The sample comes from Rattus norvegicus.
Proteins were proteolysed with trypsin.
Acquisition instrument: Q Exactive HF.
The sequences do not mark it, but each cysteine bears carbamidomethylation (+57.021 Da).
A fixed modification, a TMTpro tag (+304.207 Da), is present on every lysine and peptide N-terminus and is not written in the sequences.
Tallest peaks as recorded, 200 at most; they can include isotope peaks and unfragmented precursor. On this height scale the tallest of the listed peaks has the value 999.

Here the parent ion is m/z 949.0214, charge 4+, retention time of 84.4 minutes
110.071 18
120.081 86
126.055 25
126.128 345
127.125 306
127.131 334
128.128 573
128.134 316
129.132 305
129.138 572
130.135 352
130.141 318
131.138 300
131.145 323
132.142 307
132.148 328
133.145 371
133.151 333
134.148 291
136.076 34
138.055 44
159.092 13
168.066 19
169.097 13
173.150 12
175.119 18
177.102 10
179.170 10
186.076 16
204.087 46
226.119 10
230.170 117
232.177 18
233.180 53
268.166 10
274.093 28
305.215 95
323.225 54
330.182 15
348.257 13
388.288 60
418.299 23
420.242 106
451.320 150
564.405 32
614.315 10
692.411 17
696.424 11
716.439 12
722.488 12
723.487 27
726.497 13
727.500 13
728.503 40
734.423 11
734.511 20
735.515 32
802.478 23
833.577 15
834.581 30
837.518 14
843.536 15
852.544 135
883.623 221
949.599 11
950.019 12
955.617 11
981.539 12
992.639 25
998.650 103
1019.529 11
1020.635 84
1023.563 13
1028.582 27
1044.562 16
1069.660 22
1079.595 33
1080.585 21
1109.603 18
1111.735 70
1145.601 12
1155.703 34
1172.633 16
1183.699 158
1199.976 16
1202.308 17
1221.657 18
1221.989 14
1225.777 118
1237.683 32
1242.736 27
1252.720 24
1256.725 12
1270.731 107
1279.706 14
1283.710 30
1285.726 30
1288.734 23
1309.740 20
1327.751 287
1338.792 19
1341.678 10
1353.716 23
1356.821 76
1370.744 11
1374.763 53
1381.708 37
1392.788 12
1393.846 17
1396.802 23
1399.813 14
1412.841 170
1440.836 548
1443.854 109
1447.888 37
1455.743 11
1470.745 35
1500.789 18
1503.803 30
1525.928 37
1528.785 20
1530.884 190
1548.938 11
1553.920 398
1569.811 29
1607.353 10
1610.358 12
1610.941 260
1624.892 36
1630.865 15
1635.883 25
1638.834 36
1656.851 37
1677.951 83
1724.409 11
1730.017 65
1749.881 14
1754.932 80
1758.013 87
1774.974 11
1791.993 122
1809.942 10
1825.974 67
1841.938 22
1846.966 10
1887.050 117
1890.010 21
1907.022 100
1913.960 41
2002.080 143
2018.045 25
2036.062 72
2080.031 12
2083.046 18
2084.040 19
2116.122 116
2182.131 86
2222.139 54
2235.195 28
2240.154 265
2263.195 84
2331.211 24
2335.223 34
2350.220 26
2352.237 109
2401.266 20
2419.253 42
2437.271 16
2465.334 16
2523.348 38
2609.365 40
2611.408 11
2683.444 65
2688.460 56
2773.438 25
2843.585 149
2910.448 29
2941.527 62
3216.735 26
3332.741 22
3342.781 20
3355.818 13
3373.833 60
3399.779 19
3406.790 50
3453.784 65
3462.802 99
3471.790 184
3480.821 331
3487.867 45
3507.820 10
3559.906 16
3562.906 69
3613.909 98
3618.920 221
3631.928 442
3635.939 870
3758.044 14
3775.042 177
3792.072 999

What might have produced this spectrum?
{"DKPAYSGLLGFEDNFSSMNLDKK": 0.99}

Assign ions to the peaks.
128.128 = reporter, 129.138 = reporter, 1440.836 = b8, 1553.920 = b9, 133.145 = reporter, 130.135 = reporter, 126.128 = reporter, 127.131 = reporter, 133.151 = reporter, 132.148 = reporter, 131.145 = reporter, 130.141 = reporter, 128.134 = reporter, 132.142 = reporter, 127.125 = reporter, 129.132 = reporter, 131.138 = reporter, 134.148 = reporter, 1327.751 = b7, 2240.154 = y14, 1610.941 = b10, 883.623 = y2, 1530.884 = y8, 1412.841 = a8, 1183.699 = b5, 451.320 = y1, 2002.080 = b13, 852.544 = b2, 1791.993 = y10, 1225.777 = y5, 1887.050 = b12, 2116.122 = b14, 1443.854 = y7, 1270.731 = b6, 420.242 = b1, 998.650 = y3, 1907.022 = y11, 305.215 = whole tag, 1758.013 = b11, 120.081 = F immonium, 2263.195 = b15, 1020.635 = b4, 1677.951 = y9, 1356.821 = y6, 2036.062 = y12, 1111.735 = y4, 1730.017 = a11, 2941.527 = y21, 3373.833 = y22, 2222.139 = y14-H2O, 2419.253 = b17-H2O, 2523.348 = y17, 1525.928 = a9, 2335.223 = y15-H2O, 136.076 = Y immonium, 1155.703 = a5, 2910.448 = b21, 2235.195 = a15, 1242.736 = a6, 2350.220 = b16, 2773.438 = y19, 2018.045 = y12-H2O, 992.639 = a4, 1252.720 = b6-H2O, 1890.010 = y11-NH3, 3342.781 = b22, 1309.740 = b7-H2O, 2437.271 = b17, 169.097 = int PA, 3355.818 = y22-H2O, 1774.974 = y10-NH3, 1341.678 = b19++